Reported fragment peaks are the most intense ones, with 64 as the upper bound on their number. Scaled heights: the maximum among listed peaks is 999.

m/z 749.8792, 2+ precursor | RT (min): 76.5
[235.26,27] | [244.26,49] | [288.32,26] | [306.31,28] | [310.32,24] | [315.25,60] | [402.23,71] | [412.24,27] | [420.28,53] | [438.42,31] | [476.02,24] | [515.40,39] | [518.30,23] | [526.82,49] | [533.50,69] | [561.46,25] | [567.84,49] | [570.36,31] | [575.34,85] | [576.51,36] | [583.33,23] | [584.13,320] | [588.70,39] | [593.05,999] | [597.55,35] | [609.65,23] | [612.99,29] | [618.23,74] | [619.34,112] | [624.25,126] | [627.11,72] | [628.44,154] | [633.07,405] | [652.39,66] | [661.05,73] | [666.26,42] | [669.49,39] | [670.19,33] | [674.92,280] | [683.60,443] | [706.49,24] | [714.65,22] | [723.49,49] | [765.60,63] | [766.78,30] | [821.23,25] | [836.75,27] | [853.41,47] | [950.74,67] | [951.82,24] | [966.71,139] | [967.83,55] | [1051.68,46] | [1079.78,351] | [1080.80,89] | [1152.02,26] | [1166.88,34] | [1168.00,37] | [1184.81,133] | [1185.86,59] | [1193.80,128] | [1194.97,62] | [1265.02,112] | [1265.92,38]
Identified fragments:
y_2 +TD: 235.26
y_3 +A: 306.31
y_4 +N: 420.28
y_5 +I: 533.50
y_8++ +KTI: 438.42
y_11 +PPD: 1184.81
y_11++: 593.05
b_2 +GW: 244.26
b_3 +A: 315.25
b_4 +P: 412.24
b_9: 966.71
b_10 +I: 1079.78
b_11 +N: 1193.80
b_12 +A: 1265.02
b_12++: 633.07
b_13++ +T: 683.60
y_3-H2O: 288.32
y_5-H2O: 515.40
y_11-H2O++: 584.13
b_6 or b_12-H2O++: 624.25
y_12++ or y_6-H2O: 628.44
b_9 isotope: 967.83
b_10 isotope: 1080.80
y_11 isotope: 1185.86
b_11 isotope: 1194.97
b_12 isotope: 1265.92
Putative IDs: {"GWAPPDKTIINATD": 0.99}
Theoretical neutral mass: 1497.7464 Da | Error: -1.7 ppm | Matched intensity: 68% | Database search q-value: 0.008 | Protein match: Metalloproteinase inhibitor 3 (TIMP3, P26652) | Location: 198-211 | Organism: Gallus gallus | Precursor neutral mass: 1497.744 Da | Peptide ends: one end was not made by the enzyme | Order not fixed by the main ion series: G1-W2, P5-D6, K7-I9

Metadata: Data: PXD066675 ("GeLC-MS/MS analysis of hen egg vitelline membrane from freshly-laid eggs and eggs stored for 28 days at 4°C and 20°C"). The specimen is from Gallus gallus. The study asks how the proteome of the hen egg vitelline membrane changes during 28 days of egg storage at 4 °C and at 20 °C. Membranes from freshly laid eggs and from stored eggs were pooled (six pools of four eggs per condition) and analysed by label-free GeLC-MS/MS in technical triplicate. Sample conditions: strain: Lohmann Tradition laying hens; material: egg vitelline membrane; time: 28 days storage; treatment: storage at 4 °C. Digestion was done with trypsin. Instrument | LTQ Orbitrap Velos. Low-resolution MS/MS; allow 0.5 m/z on fragment masses.